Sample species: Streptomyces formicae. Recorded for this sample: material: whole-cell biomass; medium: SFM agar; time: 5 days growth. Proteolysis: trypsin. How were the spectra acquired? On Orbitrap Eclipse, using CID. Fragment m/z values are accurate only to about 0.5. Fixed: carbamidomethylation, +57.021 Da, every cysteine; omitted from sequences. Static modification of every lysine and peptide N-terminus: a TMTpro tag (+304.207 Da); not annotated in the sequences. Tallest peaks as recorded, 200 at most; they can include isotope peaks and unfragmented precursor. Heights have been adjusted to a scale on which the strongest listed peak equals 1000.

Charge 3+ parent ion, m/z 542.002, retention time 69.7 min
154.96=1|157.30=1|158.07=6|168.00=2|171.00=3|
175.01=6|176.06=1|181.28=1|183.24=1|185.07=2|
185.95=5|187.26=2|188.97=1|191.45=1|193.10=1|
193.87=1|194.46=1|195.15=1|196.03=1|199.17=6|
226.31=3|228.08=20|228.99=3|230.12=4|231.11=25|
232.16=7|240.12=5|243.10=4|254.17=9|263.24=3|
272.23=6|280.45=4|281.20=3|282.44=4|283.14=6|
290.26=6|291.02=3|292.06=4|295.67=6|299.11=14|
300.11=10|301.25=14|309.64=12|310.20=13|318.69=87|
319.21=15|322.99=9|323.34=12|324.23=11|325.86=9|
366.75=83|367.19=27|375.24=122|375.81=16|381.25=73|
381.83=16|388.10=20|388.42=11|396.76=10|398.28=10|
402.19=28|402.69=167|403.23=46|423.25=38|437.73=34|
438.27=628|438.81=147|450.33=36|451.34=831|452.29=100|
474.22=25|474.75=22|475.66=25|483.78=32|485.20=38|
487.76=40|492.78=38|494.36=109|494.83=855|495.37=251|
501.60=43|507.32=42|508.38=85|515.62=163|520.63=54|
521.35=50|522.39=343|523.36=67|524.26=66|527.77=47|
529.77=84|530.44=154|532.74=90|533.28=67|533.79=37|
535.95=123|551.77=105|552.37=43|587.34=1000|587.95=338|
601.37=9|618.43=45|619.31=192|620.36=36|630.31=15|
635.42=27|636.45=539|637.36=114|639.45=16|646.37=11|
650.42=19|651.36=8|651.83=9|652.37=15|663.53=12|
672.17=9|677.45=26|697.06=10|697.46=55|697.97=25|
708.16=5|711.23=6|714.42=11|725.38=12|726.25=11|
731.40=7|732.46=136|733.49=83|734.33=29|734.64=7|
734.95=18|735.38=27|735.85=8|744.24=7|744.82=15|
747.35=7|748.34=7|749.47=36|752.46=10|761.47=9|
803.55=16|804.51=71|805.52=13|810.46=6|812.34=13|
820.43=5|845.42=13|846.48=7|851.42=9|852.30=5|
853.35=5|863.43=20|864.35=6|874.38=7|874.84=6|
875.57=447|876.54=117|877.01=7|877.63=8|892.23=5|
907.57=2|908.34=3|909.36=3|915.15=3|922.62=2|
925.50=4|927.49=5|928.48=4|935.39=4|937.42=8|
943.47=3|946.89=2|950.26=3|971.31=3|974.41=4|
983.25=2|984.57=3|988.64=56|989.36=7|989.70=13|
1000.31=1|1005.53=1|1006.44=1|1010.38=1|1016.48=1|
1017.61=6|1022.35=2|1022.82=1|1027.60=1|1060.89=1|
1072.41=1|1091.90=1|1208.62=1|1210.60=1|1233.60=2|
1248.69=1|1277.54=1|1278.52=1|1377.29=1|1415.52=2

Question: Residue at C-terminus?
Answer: Lysine (K).

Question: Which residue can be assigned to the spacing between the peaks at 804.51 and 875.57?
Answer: With a residue mass of 71.04, alanine (A) matches the gap of 71.06.

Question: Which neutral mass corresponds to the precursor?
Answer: Computed: 1622.984 Da. Method: (m/z − 1.00728) × 3.

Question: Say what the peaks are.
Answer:
| m/z | ion |
|---|---|
| 451.34 | y1 +K |
| 522.39 | y2 +A |
| 636.45 | y3 +N |
| 318.69 | y3²⁺ |
| 749.47 | y4 +I |
| 375.24 | y4²⁺ |
| 804.51 | b5 |
| 402.69 | b5²⁺ |
| 875.57 | b6 +A |
| 438.27 | b6²⁺ |
| 988.64 | b7 +I |
| 494.83 | b7²⁺ |
| 551.77 | b8²⁺ +N |
| 587.34 | b9²⁺ +A |
| 619.31 | y3-NH3 |
| 732.46 | y4-NH3 |
| 535.95 | precursor-H2O³⁺ |
| 452.29 | y1 M+1 |
| 523.36 | y2 M+1 |
| 620.36 | y3-NH3 M+1 |
| 637.36 | y3 M+1 |
| 805.52 | b5 M+1 |
| 876.54 | b6 M+1 |

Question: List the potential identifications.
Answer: VLTDAAINAK 99%

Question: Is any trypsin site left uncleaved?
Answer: No, none.